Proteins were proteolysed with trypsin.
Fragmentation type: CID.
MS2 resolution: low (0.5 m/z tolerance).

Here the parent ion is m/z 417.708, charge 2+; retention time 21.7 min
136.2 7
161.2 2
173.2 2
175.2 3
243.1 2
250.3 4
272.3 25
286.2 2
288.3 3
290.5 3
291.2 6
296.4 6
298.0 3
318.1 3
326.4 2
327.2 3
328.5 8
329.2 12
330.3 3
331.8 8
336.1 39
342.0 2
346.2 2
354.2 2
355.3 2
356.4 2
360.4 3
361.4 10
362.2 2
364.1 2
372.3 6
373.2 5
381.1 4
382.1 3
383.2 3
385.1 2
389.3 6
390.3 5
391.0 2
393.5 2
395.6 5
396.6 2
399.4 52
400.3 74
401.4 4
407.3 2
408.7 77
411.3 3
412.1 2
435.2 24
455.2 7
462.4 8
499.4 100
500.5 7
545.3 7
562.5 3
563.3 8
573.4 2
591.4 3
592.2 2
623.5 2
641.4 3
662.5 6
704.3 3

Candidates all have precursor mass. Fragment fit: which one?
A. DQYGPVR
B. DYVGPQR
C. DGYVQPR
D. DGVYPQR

C, namely DGYVQPR.

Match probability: 99%
Annotated peaks: Imm-Y = 136.2, b2 = 173.2, y1 = 175.2, y2 = 272.3, b3-H2O = 318.1, y5 2+ = 331.8, b3 = 336.1, y3-NH3 = 383.2, y3 = 400.3, y3 M+1 = 401.4, parent-H2O 2+ = 408.7, b4 = 435.2, y4 = 499.4, y4 M+1 = 500.5, b5-H2O = 545.3, b5 = 563.3